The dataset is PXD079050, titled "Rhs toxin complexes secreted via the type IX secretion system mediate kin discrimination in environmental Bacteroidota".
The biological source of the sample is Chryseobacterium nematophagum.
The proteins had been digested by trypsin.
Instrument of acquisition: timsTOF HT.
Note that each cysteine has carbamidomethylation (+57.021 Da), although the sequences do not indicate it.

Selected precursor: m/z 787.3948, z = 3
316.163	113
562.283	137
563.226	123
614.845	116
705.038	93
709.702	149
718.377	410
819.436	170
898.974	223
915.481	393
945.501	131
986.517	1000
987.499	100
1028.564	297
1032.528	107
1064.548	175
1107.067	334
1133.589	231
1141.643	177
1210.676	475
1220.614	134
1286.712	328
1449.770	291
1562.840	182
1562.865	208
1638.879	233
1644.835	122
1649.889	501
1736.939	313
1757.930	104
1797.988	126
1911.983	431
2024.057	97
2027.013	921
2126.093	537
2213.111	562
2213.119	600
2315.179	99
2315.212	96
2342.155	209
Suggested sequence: FSVDDFSLYPNPAKNELYLK - 90%
Modifications: none | Elemental formula: C111H162N24O33 | Precursor mass error: -4.7 ppm | Backbone bonds with an ion: 9 of 19 | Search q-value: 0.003 | Source protein: Aminopeptidase N (D1632_13225, A0A3M7L965) | Protein positions: 569-588 | Organism: Chryseobacterium nematophagum | Order taken from the database: P10-K20
Peak identities: {"2027.013": "y17", "2213.111": "y19", "2126.093": "y18", "1649.889": "y14", "1911.983": "y16", "1107.067": "y19^2", "1286.712": "y11", "1449.770": "y12", "898.974": "y15^2", "1562.865": "y13", "316.163": "b3-18"}